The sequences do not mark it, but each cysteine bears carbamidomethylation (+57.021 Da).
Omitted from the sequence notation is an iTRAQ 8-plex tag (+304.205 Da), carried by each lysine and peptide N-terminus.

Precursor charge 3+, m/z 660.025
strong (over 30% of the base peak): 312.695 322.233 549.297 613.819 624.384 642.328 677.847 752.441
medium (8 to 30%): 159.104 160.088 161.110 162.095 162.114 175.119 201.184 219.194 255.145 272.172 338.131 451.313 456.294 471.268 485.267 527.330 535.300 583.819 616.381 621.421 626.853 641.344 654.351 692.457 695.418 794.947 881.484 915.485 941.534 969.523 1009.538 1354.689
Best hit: not identified

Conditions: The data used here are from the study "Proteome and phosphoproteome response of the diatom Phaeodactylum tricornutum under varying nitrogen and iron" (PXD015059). Material from Phaeodactylum tricornutum was analysed. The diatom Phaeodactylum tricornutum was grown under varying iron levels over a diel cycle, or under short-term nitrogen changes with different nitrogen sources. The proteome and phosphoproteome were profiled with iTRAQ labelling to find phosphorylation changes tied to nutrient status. Conditions of this sample: material: cells. The proteins had been digested by trypsin. Spectra were acquired on LTQ Orbitrap Velos.